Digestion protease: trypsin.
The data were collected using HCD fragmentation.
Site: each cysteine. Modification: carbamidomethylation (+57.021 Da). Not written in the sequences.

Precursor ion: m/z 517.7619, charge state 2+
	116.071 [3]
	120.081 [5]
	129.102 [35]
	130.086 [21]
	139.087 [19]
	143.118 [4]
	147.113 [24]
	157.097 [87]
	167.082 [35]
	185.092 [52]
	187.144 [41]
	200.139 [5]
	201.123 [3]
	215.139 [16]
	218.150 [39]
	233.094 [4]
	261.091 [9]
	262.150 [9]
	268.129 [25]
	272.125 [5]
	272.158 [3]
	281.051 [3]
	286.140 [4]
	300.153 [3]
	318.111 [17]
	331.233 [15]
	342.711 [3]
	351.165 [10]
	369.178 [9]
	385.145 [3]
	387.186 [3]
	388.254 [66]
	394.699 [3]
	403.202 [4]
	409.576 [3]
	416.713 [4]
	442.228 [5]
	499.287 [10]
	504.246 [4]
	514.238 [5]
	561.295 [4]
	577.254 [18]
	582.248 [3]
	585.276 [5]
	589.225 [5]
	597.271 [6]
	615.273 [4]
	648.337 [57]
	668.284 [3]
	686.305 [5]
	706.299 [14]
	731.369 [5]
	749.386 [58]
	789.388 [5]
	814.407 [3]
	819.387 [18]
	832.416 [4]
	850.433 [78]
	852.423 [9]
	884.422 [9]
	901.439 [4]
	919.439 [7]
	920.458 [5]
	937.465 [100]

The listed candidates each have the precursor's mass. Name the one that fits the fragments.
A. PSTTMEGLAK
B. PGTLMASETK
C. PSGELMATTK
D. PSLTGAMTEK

A, i.e. PSTTMEGLAK.

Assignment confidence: confident, 99%
Assignments:
- y1, 147.113
- y2, 218.150
- y3, 331.233
- y4, 388.254
- y6, 648.337
- y7, 749.386
- y8, 850.433
- y9, 937.465
- b2, 185.092
- b3, 286.140
- b4, 387.186
- y1-H2O, 129.102
- y1-NH3, 130.086
- y2-H2O, 200.139
- y2-NH3, 201.123
- y5-H2O, 499.287
- y7-H2O, 731.369
- y8-H2O, 832.416
- y8-H2O(2+), 416.713
- b2-H2O, 167.082
- b3-H2O, 268.129
- b4-H2O, 369.178
- a2, 157.097
- int. TM, 233.094
- int. ME, 261.091
- int. EGL, 300.153
- int. MEG, 318.111